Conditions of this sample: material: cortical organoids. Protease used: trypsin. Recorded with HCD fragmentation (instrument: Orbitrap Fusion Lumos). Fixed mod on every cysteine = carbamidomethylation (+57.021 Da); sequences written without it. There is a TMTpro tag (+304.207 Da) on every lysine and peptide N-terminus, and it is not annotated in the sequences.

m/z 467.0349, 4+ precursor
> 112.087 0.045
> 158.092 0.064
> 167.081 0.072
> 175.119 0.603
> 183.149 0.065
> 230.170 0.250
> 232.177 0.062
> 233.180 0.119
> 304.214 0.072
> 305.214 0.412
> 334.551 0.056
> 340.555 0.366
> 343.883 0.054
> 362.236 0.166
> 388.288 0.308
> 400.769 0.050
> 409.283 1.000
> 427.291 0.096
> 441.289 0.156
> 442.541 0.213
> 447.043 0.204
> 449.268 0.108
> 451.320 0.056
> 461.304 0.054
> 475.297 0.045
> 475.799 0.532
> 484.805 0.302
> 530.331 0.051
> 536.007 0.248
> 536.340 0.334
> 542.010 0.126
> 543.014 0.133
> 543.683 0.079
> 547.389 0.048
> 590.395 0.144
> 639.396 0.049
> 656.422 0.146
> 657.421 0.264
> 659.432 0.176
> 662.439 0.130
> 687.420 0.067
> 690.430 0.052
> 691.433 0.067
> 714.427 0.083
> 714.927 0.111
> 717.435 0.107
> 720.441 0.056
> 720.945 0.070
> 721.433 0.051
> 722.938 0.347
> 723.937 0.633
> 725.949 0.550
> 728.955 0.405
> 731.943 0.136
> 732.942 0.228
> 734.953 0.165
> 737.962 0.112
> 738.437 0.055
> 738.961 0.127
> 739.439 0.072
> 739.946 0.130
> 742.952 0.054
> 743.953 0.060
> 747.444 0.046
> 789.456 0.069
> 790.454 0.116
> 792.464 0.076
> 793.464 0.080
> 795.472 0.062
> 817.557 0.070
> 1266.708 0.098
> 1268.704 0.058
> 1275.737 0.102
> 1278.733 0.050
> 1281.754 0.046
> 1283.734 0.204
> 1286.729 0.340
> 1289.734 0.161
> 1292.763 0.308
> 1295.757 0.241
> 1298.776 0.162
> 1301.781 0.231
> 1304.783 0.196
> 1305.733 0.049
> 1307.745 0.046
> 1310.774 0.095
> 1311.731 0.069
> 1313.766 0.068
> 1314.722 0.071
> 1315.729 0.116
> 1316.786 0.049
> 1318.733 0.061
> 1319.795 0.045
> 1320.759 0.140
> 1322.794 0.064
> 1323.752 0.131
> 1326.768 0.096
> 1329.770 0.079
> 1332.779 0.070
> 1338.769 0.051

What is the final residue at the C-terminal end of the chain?
Arginine [R].

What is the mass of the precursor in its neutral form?
M = (m/z − 1.00728) × 4 = 1864.110 Da.

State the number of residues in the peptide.
It contains 8 residues.

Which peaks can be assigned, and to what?
m/z 175.12: y1 +R
m/z 304.21: y2(2+) +K
m/z 817.56: y4 +PL
m/z 409.28: y4(2+)
m/z 362.24: b1 +G
m/z 449.27: b2 +S
m/z 441.29: b3(2+) +K
m/z 158.09: y1-17
m/z 590.40: y2-17
m/z 400.77: y4-17(2+)
m/z 475.80: b4-98(2+)
m/z 442.54: precursor-98(4+)
m/z 112.09: Imm-R-17
m/z 305.21: intact tag

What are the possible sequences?
GSKS(ph)PLKR [99%]

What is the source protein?
Cytokine-like nuclear factor N-PAC (GLYR1, Q49A26), residues 155 to 162.

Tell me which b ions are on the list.
b1, b2 and b3.